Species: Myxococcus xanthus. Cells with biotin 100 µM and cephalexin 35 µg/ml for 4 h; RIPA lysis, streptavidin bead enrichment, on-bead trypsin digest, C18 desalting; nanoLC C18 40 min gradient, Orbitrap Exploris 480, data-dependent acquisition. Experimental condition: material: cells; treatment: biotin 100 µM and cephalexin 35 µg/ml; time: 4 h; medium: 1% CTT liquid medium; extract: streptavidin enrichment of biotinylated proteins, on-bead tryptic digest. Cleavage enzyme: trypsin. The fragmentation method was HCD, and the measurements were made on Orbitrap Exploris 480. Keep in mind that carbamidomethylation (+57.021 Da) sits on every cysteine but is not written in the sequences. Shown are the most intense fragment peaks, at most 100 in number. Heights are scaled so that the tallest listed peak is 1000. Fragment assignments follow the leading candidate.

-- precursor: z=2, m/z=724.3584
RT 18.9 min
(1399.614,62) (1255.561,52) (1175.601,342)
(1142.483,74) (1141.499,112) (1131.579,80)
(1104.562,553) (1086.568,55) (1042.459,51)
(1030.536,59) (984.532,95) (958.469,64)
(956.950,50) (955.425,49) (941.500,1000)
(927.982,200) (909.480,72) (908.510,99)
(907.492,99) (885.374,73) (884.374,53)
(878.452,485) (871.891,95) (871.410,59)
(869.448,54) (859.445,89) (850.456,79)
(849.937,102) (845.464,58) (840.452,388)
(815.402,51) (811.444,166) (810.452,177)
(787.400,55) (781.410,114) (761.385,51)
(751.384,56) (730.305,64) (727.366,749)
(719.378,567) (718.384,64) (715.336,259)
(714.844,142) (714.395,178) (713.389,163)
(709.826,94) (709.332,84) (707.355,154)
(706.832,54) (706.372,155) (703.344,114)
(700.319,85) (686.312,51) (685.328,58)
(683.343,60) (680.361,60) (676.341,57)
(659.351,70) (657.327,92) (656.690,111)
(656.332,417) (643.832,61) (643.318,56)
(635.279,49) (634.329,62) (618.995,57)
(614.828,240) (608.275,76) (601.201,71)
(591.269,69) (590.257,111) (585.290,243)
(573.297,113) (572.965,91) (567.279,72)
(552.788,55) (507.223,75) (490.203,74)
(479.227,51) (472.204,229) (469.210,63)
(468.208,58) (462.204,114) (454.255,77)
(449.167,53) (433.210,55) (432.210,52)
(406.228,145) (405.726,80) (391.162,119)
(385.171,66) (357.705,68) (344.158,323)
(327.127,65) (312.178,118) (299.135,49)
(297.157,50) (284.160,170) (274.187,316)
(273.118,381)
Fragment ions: 273.118 [b3], 312.178 [y2], 327.127 [b4-NH3], 344.158 [b4], 472.204 [y3], 479.227 [a5], 507.223 [b5], 552.788 [y9^2+], 567.279 [y4-H2O], 585.290 [y4], 590.257 [b6-H2O], 608.275 [b6], 643.318 [y11-H2O^2+], 656.332 [y5], 703.344 [b7-H2O], 727.366 [y6], 840.452 [y7], 941.500 [y8], 1086.568 [y9-H2O], 1104.562 [y9], 1175.601 [y10]
Proposed sequence: SGQAYTIAALCHR
P(correct): 99%
Modifications: only the fixed ones
Precursor error: -1.1 ppm
Matched intensity: 40%
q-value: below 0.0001
Organism: Myxococcus xanthus
Measured neutral mass: 1446.702 Da
Order not fixed by the main ion series: S1-Q3, H12-R13